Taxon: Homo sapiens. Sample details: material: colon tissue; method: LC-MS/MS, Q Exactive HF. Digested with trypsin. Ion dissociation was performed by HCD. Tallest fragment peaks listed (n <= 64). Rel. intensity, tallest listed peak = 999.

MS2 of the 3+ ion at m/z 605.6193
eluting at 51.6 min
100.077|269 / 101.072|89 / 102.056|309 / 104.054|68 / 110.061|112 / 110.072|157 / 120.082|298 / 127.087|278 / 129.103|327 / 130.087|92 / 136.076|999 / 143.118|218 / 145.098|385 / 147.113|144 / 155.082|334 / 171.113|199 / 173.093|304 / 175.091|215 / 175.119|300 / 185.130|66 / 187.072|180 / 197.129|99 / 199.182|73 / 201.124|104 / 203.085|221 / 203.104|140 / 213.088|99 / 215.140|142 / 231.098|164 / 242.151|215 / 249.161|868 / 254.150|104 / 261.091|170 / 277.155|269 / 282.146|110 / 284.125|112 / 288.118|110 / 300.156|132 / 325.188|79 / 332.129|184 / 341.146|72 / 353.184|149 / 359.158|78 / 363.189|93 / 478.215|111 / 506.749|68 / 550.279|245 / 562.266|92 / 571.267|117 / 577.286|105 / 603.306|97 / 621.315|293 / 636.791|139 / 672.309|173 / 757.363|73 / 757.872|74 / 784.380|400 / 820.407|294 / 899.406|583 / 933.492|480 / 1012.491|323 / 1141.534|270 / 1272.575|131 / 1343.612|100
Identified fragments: 175.119 -> y1 +R, 550.279 -> y4 +SC[Carbamidomethyl]K, 621.315 -> y5 +A, 784.380 -> y6 +Y, 899.406 -> y7 +D, 1012.491 -> y8 +I, 506.749 -> y8²⁺, 1141.534 -> y9 +E, 571.267 -> y9²⁺, 1272.575 -> y10 +M, 636.791 -> y10²⁺, 1343.612 -> y11 +A, 672.309 -> y11²⁺, 757.363 -> y13²⁺ +GI, 173.093 -> b2 +AT, 359.158 -> b4 +EG, 603.306 -> y5-H2O, 562.266 -> y9-H2O²⁺, 155.082 -> b2-H2O, 284.125 -> b3-H2O, 341.146 -> b4-H2O, 145.098 -> a2, 143.118 -> GI-CO internal, 171.113 -> GI internal, 175.091 -> AM-CO internal, 185.130 -> IA internal, 187.072 -> EG internal, 203.085 -> AM internal, 203.104 -> TE-CO internal, 213.088 -> TE-H2O internal, 231.098 -> TE internal, 242.151 -> GIA internal, 261.091 -> ME internal, 282.146 -> EGI-H2O internal, 288.118 -> TEG internal, 300.156 -> EGI internal, 332.129 -> AME internal, 102.056 -> imm. E, 104.054 -> imm. M, 136.076 -> imm. Y
Candidate sequences:
#1 ATEGIAMEIDYASC[Carbamidomethyl]KR: high
Elemental formula: C75H123N21O27S2
Calculated mass: 1813.8339 Da
Explained intensity: 64%
Cleavages seen: 12 of 15
Source protein: Paired amphipathic helix protein Sin3a (SIN3A, Q96ST3)
Position in protein: 538-553
Species: Homo sapiens
Order taken from the database: A1-T2, S13-K15